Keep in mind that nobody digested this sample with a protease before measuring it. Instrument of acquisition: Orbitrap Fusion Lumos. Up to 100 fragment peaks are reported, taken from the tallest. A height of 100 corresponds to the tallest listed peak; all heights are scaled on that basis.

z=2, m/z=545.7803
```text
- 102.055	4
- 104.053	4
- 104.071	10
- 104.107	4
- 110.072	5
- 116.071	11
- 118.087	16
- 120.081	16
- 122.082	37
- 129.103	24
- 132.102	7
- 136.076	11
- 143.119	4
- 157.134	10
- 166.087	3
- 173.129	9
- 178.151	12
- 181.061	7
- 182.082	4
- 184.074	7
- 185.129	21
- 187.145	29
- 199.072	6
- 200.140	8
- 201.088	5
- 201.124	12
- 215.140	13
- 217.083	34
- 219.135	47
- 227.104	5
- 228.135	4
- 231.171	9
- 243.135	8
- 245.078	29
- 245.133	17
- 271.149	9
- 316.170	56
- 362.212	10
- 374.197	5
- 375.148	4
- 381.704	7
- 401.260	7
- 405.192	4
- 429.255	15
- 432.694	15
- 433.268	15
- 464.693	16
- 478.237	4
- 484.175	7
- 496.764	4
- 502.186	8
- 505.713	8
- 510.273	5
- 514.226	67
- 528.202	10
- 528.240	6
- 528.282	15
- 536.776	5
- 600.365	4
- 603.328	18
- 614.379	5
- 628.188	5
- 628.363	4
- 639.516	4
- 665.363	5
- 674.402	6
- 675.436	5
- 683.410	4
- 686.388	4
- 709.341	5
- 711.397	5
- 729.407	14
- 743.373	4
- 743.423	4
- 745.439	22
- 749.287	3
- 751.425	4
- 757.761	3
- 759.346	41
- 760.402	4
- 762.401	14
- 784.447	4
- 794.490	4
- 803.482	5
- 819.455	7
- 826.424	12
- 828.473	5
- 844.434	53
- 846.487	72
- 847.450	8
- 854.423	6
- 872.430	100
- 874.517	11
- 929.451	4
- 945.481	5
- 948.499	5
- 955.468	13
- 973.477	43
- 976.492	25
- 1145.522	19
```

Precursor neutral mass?
1089.546 Da, i.e. (m/z − 1.00728) × 2.

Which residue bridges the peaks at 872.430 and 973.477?
The distance between the peaks is 101.047, which fits the residue mass of threonine (T), 101.048.

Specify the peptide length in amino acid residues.
9 residues.

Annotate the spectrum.
y1 +V 118.087, y2 +T 219.135, y5 +RWI 674.402, y6 +A 745.439, y7 +T 846.487, b2 +DE 245.078, b6 759.346, b7 +I 872.430, b8 +T 973.477, y2-H2O 201.124, y7-H2O 828.473, b7-H2O 854.423, b8-H2O 955.468, b8-H2O++ 478.237, a2 217.083, a7 844.434, a8 945.481, precursor-H2O++ 536.776, Imm-E 102.055

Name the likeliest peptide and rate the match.
DETARWITV 0.99

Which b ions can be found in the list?
b2, b6, b7 and b8.